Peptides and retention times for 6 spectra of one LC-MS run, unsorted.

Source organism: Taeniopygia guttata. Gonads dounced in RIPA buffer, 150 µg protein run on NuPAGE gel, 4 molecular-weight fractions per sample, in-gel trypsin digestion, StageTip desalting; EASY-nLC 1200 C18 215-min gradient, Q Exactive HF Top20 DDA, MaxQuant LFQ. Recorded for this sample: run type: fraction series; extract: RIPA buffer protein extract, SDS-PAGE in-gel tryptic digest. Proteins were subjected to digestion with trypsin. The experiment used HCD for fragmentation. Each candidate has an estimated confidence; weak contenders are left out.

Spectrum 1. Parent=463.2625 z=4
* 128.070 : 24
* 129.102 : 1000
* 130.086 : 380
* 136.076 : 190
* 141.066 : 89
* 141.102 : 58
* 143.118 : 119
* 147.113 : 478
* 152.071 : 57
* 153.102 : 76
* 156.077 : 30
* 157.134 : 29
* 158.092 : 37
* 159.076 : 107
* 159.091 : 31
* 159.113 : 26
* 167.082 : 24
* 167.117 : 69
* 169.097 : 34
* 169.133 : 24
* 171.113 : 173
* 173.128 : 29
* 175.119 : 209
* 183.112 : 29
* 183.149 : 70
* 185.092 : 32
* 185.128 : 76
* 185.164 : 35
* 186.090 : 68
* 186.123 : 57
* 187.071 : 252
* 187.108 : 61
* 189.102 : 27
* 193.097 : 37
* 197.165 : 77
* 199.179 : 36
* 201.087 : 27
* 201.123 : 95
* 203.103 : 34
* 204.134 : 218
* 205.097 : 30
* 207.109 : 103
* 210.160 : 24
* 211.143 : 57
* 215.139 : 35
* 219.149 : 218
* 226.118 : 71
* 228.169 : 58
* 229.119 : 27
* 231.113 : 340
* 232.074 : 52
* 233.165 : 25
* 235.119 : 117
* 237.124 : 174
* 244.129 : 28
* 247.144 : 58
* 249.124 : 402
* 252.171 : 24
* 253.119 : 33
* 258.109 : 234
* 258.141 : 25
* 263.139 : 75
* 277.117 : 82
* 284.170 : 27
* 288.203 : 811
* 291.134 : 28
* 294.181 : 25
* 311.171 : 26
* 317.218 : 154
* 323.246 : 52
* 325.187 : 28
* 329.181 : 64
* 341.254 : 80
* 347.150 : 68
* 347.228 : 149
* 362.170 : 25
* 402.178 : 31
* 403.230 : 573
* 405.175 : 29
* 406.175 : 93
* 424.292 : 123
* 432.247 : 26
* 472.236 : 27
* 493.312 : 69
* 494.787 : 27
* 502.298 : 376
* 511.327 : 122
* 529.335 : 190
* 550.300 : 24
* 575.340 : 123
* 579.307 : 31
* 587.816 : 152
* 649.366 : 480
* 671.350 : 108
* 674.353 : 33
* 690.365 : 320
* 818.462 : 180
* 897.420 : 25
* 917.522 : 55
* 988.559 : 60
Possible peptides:
- KVLTSFGEAVKN(deam)LDSIK, 99%
What each peak is:
ion	m/z
y1-H2O	129.102
y1-NH3	130.086
y1	147.113
b2-H2O	210.160
b2-NH3	211.143
b2	228.169
internal-GEA	258.109
b3-H2O	323.246
b3	341.254
y3	347.228
internal-FGEA	405.175
b4-H2O	424.292
internal-KN(deam)LD	472.236
y9++	494.787
b5-H2O	511.327
b5	529.335
y10-H2O++	550.300
y5	575.340
y11-NH3++	579.307
y11++	587.816
y6	690.365
y7	818.462
y8	917.522
y9	988.559
Eluted at 115.2 min

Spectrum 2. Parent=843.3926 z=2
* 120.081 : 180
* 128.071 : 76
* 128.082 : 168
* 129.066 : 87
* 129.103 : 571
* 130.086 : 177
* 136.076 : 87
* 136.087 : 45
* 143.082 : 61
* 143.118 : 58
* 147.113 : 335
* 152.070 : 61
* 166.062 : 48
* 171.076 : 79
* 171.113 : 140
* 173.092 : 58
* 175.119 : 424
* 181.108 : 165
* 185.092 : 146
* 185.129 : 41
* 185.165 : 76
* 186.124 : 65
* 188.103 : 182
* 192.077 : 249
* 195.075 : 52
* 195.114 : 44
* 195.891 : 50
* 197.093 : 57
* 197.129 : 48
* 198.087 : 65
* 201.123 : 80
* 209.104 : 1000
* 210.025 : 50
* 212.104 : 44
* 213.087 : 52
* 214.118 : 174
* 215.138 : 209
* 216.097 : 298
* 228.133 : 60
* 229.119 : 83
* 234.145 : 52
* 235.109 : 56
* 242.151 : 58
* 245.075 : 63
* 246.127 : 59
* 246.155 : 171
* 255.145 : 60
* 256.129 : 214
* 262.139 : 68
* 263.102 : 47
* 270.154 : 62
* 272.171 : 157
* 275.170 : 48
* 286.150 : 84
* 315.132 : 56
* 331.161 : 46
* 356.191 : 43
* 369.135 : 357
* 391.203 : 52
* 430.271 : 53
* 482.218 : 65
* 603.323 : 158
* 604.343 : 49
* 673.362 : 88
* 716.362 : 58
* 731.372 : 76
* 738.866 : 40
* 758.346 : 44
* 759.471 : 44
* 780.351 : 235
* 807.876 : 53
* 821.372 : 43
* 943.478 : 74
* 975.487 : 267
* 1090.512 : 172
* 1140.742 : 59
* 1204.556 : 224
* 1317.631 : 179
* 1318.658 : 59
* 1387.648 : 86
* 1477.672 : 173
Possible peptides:
- AHC(cam)LNN(deam)GVTDISMPR, 98%
What each peak is:
ion	m/z
y1	175.119
a2	181.108
b2	209.104
y2-NH3	255.145
y2	272.171
b3	369.135
b4	482.218
y5	603.323
y14++	807.876
y9	975.487
y10	1090.512
y11	1204.556
y12	1317.631
y13	1477.672
Eluted at 77.5 min

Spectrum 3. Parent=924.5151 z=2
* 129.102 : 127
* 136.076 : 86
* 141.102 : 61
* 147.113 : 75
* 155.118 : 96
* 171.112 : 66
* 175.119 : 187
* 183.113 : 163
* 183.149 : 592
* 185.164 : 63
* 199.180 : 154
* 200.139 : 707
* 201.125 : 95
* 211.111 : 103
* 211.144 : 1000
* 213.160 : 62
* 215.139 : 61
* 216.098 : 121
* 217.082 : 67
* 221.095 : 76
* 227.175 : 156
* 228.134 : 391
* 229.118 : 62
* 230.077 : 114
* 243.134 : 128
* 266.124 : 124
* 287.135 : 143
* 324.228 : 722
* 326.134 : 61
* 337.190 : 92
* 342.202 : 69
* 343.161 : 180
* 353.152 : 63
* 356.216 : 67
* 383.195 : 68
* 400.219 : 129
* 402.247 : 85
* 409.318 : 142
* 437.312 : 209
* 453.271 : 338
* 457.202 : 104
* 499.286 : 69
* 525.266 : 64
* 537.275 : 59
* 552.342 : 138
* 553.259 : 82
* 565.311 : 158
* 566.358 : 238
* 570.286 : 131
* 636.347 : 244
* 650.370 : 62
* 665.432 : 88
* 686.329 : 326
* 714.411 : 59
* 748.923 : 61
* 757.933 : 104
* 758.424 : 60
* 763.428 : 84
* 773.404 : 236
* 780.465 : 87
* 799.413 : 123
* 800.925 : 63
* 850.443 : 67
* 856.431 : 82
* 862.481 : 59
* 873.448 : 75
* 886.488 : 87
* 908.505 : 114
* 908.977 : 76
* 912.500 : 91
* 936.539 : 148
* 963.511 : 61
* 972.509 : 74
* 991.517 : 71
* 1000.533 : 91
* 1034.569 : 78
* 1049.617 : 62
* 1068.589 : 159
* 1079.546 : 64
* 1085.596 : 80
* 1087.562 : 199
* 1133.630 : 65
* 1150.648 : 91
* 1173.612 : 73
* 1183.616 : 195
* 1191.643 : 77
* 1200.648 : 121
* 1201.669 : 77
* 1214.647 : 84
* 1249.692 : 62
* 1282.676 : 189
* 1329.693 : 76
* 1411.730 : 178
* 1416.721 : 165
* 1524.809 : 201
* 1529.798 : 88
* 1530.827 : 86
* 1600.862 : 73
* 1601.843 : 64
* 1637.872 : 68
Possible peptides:
- LPILEVDGVIIHQSLAM, 99%
What each peak is:
ion	m/z
a2	183.149
b2	211.144
y2	221.095
b3	324.228
internal-LEV	342.202
internal-ILE	356.216
internal-QSLA	400.219
a4	409.318
b4	437.312
internal-PILE	453.271
internal-PILEV	552.342
b5	566.358
b6	665.432
y6	686.329
b13++	714.411
b14-H2O++	748.923
b14++	757.933
y7	799.413
y8	912.500
b9	936.539
b10	1049.617
y10	1068.589
y11	1183.616
y12	1282.676
y13	1411.730
y14	1524.809
y15	1637.872
Eluted at 195.5 min

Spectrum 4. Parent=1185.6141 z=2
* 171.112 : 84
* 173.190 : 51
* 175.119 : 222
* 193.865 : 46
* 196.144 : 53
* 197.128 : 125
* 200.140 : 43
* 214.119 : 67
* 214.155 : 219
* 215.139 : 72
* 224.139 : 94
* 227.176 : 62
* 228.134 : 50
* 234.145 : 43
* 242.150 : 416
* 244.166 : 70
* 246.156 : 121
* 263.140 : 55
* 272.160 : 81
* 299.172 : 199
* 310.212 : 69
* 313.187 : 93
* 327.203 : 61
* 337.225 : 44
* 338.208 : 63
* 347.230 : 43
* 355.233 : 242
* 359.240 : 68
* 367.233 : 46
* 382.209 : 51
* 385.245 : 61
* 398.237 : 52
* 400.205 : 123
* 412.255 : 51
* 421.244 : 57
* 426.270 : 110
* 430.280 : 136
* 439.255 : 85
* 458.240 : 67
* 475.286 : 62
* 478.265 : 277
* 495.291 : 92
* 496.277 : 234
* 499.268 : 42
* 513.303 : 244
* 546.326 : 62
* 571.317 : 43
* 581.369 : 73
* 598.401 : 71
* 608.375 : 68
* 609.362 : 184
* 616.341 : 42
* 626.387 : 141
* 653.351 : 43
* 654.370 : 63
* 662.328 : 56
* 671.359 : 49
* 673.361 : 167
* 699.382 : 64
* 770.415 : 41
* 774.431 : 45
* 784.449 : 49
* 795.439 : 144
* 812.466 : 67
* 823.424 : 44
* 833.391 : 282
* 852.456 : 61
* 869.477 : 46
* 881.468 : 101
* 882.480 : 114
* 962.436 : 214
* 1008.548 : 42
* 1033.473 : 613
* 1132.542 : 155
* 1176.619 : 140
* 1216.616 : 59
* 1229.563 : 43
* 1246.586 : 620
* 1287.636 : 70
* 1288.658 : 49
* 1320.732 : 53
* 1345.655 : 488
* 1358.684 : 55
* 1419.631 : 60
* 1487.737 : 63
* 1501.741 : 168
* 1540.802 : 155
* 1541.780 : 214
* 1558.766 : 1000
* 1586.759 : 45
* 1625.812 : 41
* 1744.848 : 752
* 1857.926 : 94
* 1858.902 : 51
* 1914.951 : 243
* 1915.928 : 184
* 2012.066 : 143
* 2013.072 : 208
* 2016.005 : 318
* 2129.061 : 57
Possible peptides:
- QLITGLWGK(fo)VNVAEC(cam)GGEALAR, 90%
What each peak is:
ion	m/z
internal-GL	171.112
y1	175.119
internal-IT-H2O	197.128
internal-GK(fo)	214.119
a2	214.155
internal-IT	215.139
b2-H2O	224.139
internal-LI	227.176
b2	242.150
y2	246.156
internal-ITG	272.160
internal-GK(fo)V	313.187
b3-H2O	337.225
b3-NH3	338.208
b3	355.233
y3	359.240
internal-LITG	385.245
y4	430.280
b4-NH3	439.255
internal-TGLW	458.240
b5-H2O	495.291
b5-NH3	496.277
internal-WGK(fo)V	499.268
b5	513.303
b6-H2O	608.375
b6-NH3	609.362
y6	616.341
b6	626.387
y7	673.361
b7-NH3	795.439
b7	812.466
y8	833.391
b8-NH3	852.456
y9	962.436
b9-NH3	1008.548
y10	1033.473
y11	1132.542
p-H2O++	1176.619
y12-NH3	1229.563
y12	1246.586
b12-NH3	1320.732
y13	1345.655
y14	1501.741
y15	1558.766
y16	1744.848
y17	1857.926
y18	1914.951
y19	2016.005
Eluted at 187.8 min

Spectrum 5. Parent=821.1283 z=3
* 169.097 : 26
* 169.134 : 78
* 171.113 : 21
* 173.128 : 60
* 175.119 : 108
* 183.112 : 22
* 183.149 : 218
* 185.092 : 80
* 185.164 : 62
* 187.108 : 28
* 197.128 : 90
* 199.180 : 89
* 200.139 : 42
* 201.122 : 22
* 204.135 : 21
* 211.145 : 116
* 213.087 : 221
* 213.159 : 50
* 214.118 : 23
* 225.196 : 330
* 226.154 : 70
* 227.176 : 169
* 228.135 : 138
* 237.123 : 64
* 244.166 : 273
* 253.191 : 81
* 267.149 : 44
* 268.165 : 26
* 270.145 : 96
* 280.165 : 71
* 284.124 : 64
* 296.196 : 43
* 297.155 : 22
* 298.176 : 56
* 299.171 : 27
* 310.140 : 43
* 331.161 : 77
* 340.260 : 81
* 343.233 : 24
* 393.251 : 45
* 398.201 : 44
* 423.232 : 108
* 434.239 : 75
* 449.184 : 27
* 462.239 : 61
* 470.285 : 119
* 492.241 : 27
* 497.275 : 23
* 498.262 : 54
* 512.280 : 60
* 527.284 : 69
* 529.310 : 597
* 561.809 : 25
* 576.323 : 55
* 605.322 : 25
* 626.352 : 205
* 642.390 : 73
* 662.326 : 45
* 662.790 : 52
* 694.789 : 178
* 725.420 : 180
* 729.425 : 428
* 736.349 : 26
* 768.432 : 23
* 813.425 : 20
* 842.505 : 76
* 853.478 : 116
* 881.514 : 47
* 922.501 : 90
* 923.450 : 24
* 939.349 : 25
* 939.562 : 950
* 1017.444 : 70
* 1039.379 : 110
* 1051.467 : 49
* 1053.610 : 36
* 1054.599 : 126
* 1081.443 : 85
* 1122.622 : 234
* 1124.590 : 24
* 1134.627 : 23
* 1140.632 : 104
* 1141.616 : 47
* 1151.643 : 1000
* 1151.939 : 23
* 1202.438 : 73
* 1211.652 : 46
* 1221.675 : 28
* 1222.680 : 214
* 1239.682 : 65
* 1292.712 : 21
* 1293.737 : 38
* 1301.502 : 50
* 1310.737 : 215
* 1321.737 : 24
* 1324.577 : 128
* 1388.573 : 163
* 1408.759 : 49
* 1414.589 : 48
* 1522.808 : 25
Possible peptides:
- KSDPVVVQSLSVAPDPISIPGSLR, 99%
What each peak is:
ion	m/z
internal-AP	169.097
internal-PV-CO	169.134
internal-VA	171.113
internal-SL-CO	173.128
y1	175.119
internal-SL-H2O	183.112
internal-PI-CO	183.149
internal-DP-CO	185.092
internal-SV	187.108
internal-PV	197.128
internal-VQ-CO	200.139
internal-SL	201.122
internal-PI	211.145
internal-DP	213.087
internal-VQ	228.135
internal-VAP	268.165
internal-PIS-H2O	280.165
internal-APD	284.124
internal-PVV	296.196
internal-PIS	298.176
internal-PDP	310.140
b3	331.161
b9-NH3++	462.239
y9++	470.285
y5-NH3	512.280
b5	527.284
y5	529.310
b11-H2O++	561.809
y11++	576.323
b6	626.352
y6	642.390
b7	725.420
y7	729.425
y8	842.505
b8	853.478
b9-H2O	922.501
y9	939.562
b10	1053.610
y10	1054.599
b11-H2O	1122.622
y11-NH3	1134.627
b11	1140.632
y11	1151.643
b12-H2O	1221.675
y12	1222.680
b12	1239.682
b13-H2O	1292.712
b13	1310.737
y13	1321.737
y14	1408.759
b15	1522.808
Eluted at 174.0 min

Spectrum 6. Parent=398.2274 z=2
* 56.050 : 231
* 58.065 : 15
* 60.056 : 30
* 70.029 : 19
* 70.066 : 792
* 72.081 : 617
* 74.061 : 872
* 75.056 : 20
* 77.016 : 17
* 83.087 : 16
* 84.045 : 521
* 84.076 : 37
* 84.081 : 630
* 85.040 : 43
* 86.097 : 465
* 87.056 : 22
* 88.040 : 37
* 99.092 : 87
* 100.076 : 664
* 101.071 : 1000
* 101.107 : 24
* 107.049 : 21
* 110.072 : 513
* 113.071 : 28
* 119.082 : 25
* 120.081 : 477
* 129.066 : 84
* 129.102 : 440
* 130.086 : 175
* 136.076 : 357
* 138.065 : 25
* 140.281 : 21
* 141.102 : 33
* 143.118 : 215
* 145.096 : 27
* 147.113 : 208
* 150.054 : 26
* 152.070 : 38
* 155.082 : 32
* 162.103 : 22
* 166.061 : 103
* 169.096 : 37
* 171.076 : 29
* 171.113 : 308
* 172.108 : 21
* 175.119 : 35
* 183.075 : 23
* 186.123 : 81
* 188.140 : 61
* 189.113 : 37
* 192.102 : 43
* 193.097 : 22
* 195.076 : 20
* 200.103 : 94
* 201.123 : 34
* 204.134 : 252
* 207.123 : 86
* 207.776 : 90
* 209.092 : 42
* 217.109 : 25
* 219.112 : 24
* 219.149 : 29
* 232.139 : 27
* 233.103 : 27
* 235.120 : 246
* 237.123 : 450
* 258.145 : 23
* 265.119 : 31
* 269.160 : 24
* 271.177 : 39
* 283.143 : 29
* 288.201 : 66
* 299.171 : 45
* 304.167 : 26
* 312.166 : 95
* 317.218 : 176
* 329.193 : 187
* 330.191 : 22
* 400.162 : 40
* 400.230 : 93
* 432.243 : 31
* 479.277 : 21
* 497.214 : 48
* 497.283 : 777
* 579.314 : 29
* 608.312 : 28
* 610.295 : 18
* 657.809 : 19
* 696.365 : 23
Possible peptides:
- VAQPAPGR, 99%
What each peak is:
ion	m/z
imm. P	70.066
imm. V	72.081
imm. Q-NH3	84.045
imm. Q	101.071
a2	143.118
b2	171.113
y1	175.119
y2	232.139
a3	271.177
b3	299.171
y3-NH3	312.166
y3	329.193
y4	400.230
y5	497.283
y6-NH3	608.312
Eluted at 111.7 min